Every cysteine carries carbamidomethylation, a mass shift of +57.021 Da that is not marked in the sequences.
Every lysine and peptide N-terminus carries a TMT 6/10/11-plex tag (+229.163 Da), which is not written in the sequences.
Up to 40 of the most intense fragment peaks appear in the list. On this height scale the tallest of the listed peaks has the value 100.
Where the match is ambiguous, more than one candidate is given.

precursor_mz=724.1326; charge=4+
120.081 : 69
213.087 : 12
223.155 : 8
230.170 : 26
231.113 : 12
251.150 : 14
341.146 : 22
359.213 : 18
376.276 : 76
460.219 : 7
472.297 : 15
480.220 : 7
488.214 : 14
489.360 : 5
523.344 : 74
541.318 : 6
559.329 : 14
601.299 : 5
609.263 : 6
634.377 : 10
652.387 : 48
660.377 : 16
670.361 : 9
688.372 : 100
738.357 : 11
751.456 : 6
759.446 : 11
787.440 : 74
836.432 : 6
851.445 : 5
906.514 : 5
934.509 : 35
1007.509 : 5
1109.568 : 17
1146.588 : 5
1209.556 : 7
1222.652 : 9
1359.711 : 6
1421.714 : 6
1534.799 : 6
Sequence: EISEVFPDQFIHLGGDEVEFK (confidence 99%)
Mass error: +2.1 ppm
Intensity explained: 94%
Backbone bonds with an ion: 16 of 20
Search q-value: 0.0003
From protein: Beta-hexosaminidase subunit beta (HEXB, P07686)
Position in protein: 339-359
Residues whose order the peaks leave open: P7-D8, Q9-F10, G14-D16
Labelled peaks: 120.081 (immonium F); 213.087 (internal-PD); 223.155 (internal-IH-CO); 230.170 (cleaved tag); 251.150 (internal-IH); 341.146 (internal-PDQ); 359.213 (b1); 376.276 (y1); 472.297 (b2); 488.214 (internal-FPDQ); 523.344 (y2); 541.318 (b3-H2O); 559.329 (b3); 601.299 (internal-PDQFI); 634.377 (y3-H2O); 652.387 (y3); 660.377 (a4); 670.361 (b4-H2O); 688.372 (b4); 738.357 (internal-PDQFIH); 751.456 (y4); 759.446 (a5); 787.440 (b5); 836.432 (b12 2+); 906.514 (a6); 934.509 (b6); 1007.509 (b16 2+); 1109.568 (y8); 1146.588 (b8); 1222.652 (y9); 1359.711 (y10); 1421.714 (b10); 1534.799 (b11)

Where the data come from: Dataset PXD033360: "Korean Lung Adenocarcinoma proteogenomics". Sample: Homo sapiens. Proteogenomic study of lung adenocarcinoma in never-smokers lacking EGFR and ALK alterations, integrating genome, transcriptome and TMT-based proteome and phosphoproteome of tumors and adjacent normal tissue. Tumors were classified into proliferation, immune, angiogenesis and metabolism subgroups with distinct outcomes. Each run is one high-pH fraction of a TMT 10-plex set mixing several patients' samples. Recorded for this sample: material: lung tissue; clinical group: never-smoker lung adenocarcinoma without EGFR or ALK alteration; extract: tryptic peptides, high-pH reversed-phase fraction, global proteome; fraction: 8. The proteins underwent trypsin digestion. MS2 spectra: HCD, acquired on Q Exactive.